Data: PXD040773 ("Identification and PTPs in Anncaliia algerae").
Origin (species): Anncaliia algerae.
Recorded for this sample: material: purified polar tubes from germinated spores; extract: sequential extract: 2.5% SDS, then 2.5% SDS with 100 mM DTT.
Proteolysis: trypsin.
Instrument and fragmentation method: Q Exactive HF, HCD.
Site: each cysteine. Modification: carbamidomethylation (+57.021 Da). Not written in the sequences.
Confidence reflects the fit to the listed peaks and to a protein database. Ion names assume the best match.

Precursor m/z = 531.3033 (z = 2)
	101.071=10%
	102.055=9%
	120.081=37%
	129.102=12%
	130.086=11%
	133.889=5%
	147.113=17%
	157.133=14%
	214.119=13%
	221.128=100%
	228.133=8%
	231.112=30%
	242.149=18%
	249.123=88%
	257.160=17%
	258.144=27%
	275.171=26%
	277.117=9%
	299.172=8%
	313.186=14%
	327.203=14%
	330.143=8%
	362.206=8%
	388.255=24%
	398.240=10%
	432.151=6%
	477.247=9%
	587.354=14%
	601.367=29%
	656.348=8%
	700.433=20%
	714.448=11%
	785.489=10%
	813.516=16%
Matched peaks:
147.113 y1
275.171 y2
388.255 y3
601.367 y5
714.448 y6
785.489 y7
277.117 b2
129.102 y1-H2O
130.086 y1-NH3
257.160 y2-H2O
258.144 y2-NH3
330.143 b3-H2O
102.055 a1
249.123 a2
214.119 int(NV)
228.133 int(LN)
242.149 int(IQ)
299.172 int(ALN)
327.203 int(LNV)
398.240 int(ALNV)
101.071 immonium Q
120.081 immonium F
Hits:
1. EFALNVIQK (prob. 99%)
Chemical formula: C49H80N12O14 | Error: +0.3 ppm | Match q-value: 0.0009 | Protein: inorganic diphosphatase (H312_00354, A0A059F5S9) | Location: 210-218 | Taxon: Anncaliia algerae | Order not shown by the fragments: E1-F2, N5-V6